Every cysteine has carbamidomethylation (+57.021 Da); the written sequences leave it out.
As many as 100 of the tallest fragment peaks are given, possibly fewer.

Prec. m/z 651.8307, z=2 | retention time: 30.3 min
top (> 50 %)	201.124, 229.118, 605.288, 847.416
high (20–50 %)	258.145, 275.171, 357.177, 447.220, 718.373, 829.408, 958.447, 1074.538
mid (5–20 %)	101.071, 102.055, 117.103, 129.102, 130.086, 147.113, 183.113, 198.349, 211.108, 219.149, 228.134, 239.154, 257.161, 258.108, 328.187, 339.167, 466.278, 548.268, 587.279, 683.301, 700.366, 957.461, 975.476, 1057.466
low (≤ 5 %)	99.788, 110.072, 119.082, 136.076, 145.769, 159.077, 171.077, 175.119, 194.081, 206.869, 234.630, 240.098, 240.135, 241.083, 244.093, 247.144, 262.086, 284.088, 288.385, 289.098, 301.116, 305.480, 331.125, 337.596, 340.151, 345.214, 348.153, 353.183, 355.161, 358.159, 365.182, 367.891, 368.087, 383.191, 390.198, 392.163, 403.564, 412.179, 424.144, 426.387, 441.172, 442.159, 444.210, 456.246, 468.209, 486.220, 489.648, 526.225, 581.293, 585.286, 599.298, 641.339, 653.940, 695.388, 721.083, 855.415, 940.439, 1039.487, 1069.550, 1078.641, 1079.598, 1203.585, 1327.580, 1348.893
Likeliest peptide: VEVQEIGTGDQK
Probability: 99%
PTMs: none
Formula: C54H91N15O22
Share of listed intensity explained: 78%
Neutral mass: 1301.647 Da
Peaks accounted for:
mz,ion
229.118,b2
605.288,y6
201.124,a2
847.416,y8
718.373,y7
958.447,y9-NH3
1074.538,y10
275.171,y2
829.408,y8-H2O
258.145,y2-NH3
357.177,internal EVQ
447.220,y4
228.134,internal VQ
975.476,y9
548.268,y5
129.102,y1-H2O
257.161,y2-H2O
102.055,Imm-E
258.108,internal QE
101.071,Imm-Q
211.108,b2-H2O
328.187,b3
957.461,y9-H2O
147.113,y1
587.279,y6-H2O
339.167,internal EVQ-H2O
700.366,y7-H2O
130.086,y1-NH3
486.220,internal EVQE
390.198,y3
244.093,internal DQ
585.286,b5
1203.585,y11
159.077,internal GT
240.098,internal QE-H2O
331.125,internal GTGD
456.246,b4
301.116,internal GDQ

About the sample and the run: The biological source of the sample is Schistosoma mansoni. The sample: material: esophageal fragment; time: adult, 45 days after mouse infection. Proteins were cut into peptides with trypsin.